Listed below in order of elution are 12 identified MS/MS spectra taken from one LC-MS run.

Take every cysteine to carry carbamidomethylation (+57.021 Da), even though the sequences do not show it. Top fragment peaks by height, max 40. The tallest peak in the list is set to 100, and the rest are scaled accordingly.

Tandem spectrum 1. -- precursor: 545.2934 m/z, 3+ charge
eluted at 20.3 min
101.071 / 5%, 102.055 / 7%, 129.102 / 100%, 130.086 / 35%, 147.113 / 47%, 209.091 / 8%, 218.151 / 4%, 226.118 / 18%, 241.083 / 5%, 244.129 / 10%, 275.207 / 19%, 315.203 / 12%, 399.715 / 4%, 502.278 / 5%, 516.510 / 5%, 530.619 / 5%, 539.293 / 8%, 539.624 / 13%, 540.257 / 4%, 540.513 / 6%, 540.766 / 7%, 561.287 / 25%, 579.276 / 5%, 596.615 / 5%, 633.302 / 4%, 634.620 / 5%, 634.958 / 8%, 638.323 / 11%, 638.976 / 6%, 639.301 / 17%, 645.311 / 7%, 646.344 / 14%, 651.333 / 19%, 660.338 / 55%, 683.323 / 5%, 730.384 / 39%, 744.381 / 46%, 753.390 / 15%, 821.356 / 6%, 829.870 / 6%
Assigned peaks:
147.113	y1
218.151	y2
315.203	y3
502.278	y14^3
399.715	b7^2
561.287	b10^2
660.338	b12^2
744.381	b14^2
129.102	y1-H2O
130.086	y1-NH3
651.333	b12-H2O^2
102.055	a1
539.293	prec-H2O^3
539.624	prec-NH3^3
Plausible peptides: {"EAVREGRPPEPTPAK": "90%"}
Calculated monoisotopic mass: 1632.8584 Da; Share of listed intensity explained: 61%; Taxon: Homo sapiens

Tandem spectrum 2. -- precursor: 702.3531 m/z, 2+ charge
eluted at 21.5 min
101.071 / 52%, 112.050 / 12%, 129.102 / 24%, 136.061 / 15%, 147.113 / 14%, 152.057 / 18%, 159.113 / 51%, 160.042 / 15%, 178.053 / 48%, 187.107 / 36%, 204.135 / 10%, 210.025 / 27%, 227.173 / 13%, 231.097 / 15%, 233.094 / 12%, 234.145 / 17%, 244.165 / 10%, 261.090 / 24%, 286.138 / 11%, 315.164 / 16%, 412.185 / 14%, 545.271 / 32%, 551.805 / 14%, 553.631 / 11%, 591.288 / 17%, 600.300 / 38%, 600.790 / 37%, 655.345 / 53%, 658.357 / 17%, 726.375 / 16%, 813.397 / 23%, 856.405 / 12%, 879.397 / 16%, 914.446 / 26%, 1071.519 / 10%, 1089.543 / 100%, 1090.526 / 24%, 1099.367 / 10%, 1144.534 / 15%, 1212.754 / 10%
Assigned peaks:
147.113	y1
234.145	y2
879.397	y8
1089.543	y10
545.271	y10^2
187.107	b2
315.164	b3
129.102	y1-H2O
1071.519	y10-H2O
600.300	y11-H2O^2
600.790	y11-NH3^2
159.113	a2
101.071	imm Q
Plausible peptides: {"SVQPLADEDSKSK": "90%"}
Calculated monoisotopic mass: 1402.6940 Da; Share of listed intensity explained: 47%; Taxon: Homo sapiens

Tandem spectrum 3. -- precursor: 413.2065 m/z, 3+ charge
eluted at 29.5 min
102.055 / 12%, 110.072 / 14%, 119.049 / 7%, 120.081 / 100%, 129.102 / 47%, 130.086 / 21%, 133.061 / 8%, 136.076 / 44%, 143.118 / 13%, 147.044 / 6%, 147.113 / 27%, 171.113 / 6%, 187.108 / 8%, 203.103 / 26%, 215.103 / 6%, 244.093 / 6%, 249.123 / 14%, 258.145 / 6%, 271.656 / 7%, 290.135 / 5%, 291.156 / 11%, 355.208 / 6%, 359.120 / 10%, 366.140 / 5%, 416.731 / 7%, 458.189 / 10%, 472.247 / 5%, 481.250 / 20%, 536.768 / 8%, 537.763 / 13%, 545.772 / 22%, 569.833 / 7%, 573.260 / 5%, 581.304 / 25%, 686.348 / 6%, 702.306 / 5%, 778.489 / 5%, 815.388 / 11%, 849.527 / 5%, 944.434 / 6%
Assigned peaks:
147.113	y1
416.731	y7^2
481.250	y8^2
545.772	y9^2
129.102	y1-H2O
130.086	y1-NH3
258.145	y2-H2O
472.247	y8-H2O^2
536.768	y9-H2O^2
944.434	b8-H2O
249.123	a2
102.055	imm E
120.081	imm F
Plausible peptides: {"FEESRAELEK": "90%"}
Calculated monoisotopic mass: 1236.5986 Da; Share of listed intensity explained: 52%; Taxon: Homo sapiens

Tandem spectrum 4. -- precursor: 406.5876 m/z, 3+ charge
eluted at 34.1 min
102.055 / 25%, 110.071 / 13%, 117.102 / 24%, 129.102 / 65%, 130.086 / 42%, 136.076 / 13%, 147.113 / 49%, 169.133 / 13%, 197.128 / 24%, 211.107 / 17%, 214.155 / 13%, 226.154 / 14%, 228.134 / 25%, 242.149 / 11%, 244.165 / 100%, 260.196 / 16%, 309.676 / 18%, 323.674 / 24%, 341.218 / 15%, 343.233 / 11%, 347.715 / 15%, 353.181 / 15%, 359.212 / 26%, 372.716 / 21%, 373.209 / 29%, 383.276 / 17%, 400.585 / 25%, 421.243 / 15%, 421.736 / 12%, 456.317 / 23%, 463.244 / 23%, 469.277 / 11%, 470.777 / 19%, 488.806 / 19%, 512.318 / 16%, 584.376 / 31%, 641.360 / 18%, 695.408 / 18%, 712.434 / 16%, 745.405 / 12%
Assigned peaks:
147.113	y1
260.196	y2
456.317	y4
488.806	y8^2
242.149	b2
129.102	y1-H2O
130.086	y1-NH3
323.674	b5-NH3^2
745.405	b6-NH3
372.716	b6-H2O^2
373.209	b6-NH3^2
421.243	b7-H2O^2
421.736	b7-NH3^2
470.777	b8-H2O^2
214.155	a2
400.585	prec-H2O^3
110.071	imm H
Plausible peptides: {"QIHRQVPVLK": "90%"}
Calculated monoisotopic mass: 1216.7404 Da; Share of listed intensity explained: 45%; Taxon: Homo sapiens
Probable co-eluting peptide: VQQLVPK, charge 2, m/z 406.25; its peaks: b2 228.134, y2 244.165, y3 343.233, b4 469.277, y5 584.376, y6 712.434

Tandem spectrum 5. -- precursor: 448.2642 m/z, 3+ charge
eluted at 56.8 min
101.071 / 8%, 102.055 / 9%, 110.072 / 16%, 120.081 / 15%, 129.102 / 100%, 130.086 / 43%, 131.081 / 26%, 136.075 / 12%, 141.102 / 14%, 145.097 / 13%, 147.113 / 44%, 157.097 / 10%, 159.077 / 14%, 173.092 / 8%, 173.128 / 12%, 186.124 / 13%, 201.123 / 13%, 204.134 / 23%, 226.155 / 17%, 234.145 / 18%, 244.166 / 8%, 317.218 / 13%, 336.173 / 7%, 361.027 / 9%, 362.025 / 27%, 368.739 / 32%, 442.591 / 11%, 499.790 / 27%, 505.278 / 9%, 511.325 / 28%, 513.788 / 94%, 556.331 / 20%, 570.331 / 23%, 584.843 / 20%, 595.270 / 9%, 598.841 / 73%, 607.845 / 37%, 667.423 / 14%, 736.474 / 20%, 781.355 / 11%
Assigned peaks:
147.113	y1
204.134	y2
317.218	y3
186.124	b3^2
513.788	b9^2
570.331	b10^2
598.841	b11^2
129.102	y1-H2O
130.086	y1-NH3
584.843	y11-H2O^2
505.278	b9-NH3^2
442.591	prec-NH3^3
102.055	imm E
Plausible peptides: {"RITERLGAELGK": "90%"}
Calculated monoisotopic mass: 1341.7728 Da; Share of listed intensity explained: 51%; Taxon: Homo sapiens

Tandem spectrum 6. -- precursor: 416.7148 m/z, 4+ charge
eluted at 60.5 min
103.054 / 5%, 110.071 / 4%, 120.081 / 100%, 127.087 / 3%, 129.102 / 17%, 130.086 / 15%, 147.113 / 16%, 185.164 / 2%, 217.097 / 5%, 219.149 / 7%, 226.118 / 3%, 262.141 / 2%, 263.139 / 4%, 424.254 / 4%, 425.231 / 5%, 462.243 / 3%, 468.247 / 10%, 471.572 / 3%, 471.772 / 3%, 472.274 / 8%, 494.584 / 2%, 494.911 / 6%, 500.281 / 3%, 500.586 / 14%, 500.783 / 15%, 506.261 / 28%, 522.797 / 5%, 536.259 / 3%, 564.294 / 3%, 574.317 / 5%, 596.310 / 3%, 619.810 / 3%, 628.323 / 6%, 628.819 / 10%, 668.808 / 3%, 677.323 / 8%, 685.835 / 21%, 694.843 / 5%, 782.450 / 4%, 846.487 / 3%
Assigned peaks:
147.113	y1
262.141	y2
425.231	y11^3
506.261	y13^3
468.247	b12^3
129.102	y1-H2O
130.086	y1-NH3
500.281	int(RTEL)
120.081	imm F
Plausible peptides: {"FNEGERVRTELADK": "90%"}
Calculated monoisotopic mass: 1662.8325 Da; Share of listed intensity explained: 53%; Taxon: Homo sapiens

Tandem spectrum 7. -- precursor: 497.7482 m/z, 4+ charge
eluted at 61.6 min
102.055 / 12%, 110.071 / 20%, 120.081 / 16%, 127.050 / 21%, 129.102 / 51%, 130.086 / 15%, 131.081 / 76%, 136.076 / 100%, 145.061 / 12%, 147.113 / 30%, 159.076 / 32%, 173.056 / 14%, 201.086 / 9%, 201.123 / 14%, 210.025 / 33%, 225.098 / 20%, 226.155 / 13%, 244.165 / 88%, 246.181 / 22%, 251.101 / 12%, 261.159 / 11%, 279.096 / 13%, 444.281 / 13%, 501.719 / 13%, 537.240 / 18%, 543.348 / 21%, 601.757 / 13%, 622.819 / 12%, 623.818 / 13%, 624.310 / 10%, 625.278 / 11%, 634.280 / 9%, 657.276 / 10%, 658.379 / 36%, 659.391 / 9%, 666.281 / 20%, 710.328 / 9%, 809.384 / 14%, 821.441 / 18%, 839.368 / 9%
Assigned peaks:
147.113	y1
244.165	y2
623.818	y11^2
225.098	b2
129.102	y1-H2O
130.086	y1-NH3
226.155	y2-H2O
102.055	imm E
110.071	imm H
120.081	imm F
Plausible peptides: {"SHEFQLGHRVDEAHTPK": "90%"}
Calculated monoisotopic mass: 1986.9660 Da; Share of listed intensity explained: 31%; Taxon: Homo sapiens

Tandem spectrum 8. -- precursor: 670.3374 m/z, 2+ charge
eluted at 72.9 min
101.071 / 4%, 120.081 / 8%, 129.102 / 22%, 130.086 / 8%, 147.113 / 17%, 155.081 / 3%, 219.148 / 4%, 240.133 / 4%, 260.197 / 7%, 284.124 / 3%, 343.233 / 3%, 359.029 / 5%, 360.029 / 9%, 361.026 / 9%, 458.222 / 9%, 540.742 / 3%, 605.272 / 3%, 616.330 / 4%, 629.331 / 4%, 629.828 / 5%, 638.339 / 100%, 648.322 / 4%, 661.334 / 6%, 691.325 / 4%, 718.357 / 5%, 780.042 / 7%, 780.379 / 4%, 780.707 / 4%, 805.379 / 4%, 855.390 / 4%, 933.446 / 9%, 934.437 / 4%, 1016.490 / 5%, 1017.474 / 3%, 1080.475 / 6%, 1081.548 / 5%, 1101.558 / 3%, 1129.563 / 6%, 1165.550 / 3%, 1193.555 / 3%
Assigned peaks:
147.113	y1
260.197	y2
605.272	b5
718.357	b6
805.379	b7
933.446	b8
1080.475	b9
540.742	b9^2
1193.555	b10
129.102	y1-H2O
130.086	y1-NH3
343.233	y3-CH4SO
458.222	b8-H2O^2
1129.563	b10-CH4SO
638.339	prec-CH4SO^2
661.334	prec-H2O^2
101.071	imm Q
Plausible peptides: {"TTMRDLSQM(+15.99)LK": "99%"}
Calculated monoisotopic mass: 1338.6636 Da; Share of listed intensity explained: 67%; Taxon: Homo sapiens

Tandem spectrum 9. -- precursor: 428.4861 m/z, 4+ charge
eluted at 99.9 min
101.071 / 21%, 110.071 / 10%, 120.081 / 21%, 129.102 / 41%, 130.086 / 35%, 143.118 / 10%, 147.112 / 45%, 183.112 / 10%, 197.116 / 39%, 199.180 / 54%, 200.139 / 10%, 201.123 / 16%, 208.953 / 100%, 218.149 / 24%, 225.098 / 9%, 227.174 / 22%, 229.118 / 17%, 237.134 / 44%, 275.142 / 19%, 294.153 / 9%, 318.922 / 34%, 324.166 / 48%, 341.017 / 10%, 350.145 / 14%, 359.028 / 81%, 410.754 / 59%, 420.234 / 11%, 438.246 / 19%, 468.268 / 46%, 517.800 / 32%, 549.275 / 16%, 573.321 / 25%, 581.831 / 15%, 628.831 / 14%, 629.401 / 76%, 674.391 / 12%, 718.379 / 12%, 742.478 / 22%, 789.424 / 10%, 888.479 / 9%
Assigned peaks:
147.112	y1
218.149	y2
410.754	y7^2
468.268	y8^2
517.800	y9^2
581.831	y10^2
237.134	b2
324.166	b3
549.275	b5
275.142	b5^2
129.102	y1-H2O
130.086	y1-NH3
200.139	y2-H2O
201.123	y2-NH3
573.321	y10-NH3^2
225.098	int(HS)
101.071	imm Q
110.071	imm H
120.081	imm F
Plausible peptides: {"VHSPQQVDFRSVLAK": "99%"}
Calculated monoisotopic mass: 1709.9213 Da; Share of listed intensity explained: 48%; Taxon: Homo sapiens

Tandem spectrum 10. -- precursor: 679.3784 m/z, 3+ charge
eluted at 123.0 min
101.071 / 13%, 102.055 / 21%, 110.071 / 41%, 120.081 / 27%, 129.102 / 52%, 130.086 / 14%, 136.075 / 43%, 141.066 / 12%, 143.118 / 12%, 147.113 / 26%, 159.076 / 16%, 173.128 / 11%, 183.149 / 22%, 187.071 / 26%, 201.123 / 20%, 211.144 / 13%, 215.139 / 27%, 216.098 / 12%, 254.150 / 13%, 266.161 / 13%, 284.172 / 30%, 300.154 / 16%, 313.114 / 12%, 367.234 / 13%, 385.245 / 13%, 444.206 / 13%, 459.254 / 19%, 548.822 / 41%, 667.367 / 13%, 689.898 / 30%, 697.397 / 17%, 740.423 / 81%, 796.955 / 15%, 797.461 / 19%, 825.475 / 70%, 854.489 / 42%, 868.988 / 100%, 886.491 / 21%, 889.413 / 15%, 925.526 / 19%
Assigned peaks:
147.113	y1
284.172	y2
697.397	y6
689.898	y13^2
740.423	y14^2
796.955	y15^2
825.475	y16^2
868.988	y17^2
925.526	y18^2
187.071	b2
300.154	b3
444.206	b5
129.102	y1-H2O
130.086	y1-NH3
266.161	y2-H2O
159.076	a2
173.128	int(LS-CO)
201.123	int(LS)
215.139	int(IT)
216.098	int(SQ)
101.071	imm Q
110.071	imm H
797.461	y15^2 13C
Plausible peptides: {"ADLSGITGARNLAVSQVVHK": "90%"}
Calculated monoisotopic mass: 2035.1174 Da; Share of listed intensity explained: 66%; Taxon: Homo sapiens

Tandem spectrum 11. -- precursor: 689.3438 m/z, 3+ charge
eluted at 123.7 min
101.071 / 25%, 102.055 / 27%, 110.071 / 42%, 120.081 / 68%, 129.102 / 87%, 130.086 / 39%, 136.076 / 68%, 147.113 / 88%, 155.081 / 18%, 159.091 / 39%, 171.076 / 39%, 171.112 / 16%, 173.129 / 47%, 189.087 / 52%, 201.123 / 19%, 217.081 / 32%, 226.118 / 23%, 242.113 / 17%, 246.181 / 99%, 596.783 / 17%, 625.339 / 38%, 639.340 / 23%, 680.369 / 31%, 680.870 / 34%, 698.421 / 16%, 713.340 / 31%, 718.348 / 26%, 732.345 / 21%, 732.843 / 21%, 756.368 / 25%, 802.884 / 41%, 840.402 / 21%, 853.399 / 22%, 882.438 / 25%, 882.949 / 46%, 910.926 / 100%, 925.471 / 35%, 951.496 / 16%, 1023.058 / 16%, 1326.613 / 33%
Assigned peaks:
147.113	y1
246.181	y2
925.471	y16^2
217.081	b2
1326.613	b12
732.345	b13^2
853.399	b15^2
910.926	b16^2
129.102	y1-H2O
130.086	y1-NH3
189.087	a2
171.112	int(GL)
102.055	imm E
110.071	imm H
120.081	imm F
136.076	imm Y
732.843	b13^2 13C
Plausible peptides: {"SEGLYRVSGFTEHIEDVK": "90%"}
Calculated monoisotopic mass: 2065.0116 Da; Share of listed intensity explained: 57%; Taxon: Homo sapiens

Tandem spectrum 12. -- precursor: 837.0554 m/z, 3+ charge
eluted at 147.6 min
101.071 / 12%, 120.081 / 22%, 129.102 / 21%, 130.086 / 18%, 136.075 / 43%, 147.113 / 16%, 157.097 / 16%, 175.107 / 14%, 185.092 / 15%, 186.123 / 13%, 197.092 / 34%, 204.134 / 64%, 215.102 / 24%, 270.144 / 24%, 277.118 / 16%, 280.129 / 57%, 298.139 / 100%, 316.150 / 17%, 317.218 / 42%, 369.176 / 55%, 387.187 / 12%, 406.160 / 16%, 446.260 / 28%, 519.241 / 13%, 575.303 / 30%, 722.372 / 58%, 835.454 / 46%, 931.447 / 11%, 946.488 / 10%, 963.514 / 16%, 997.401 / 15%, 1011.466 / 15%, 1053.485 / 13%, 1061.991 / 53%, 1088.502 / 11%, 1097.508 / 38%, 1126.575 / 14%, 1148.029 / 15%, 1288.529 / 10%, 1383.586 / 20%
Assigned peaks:
147.113	y1
204.134	y2
317.218	y3
446.260	y4
575.303	y5
722.372	y6
835.454	y7
963.514	y8
1126.575	y9
931.447	y15^2
1011.466	y16^2
1061.991	y17^2
1097.508	y18^2
1148.029	y19^2
215.102	b2
316.150	b3
387.187	b4
1383.586	b12
129.102	y1-H2O
130.086	y1-NH3
186.123	y2-H2O
946.488	y8-NH3
1053.485	y17-NH3^2
1088.502	y18-H2O^2
197.092	b2-H2O
298.139	b3-H2O
369.176	b4-H2O
277.118	int(FE)
406.160	int(FEE)
519.241	int(LFEE)
101.071	imm Q
120.081	imm F
136.075	imm Y
Plausible peptides: {"(+42.01)-ATTATCTRFTDDYQLFEELGK": "99%"}
Calculated monoisotopic mass: 2508.1479 Da; Share of listed intensity explained: 86%; Taxon: Homo sapiens

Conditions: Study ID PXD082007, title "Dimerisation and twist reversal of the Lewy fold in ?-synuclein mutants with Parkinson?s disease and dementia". The sample is from Homo sapiens. Experimental condition: material: brain; extract: sarkosyl-insoluble fraction; method: label-free LC-MS/MS, Q Exactive Plus. Digestion: trypsin. The fragments were produced by HCD.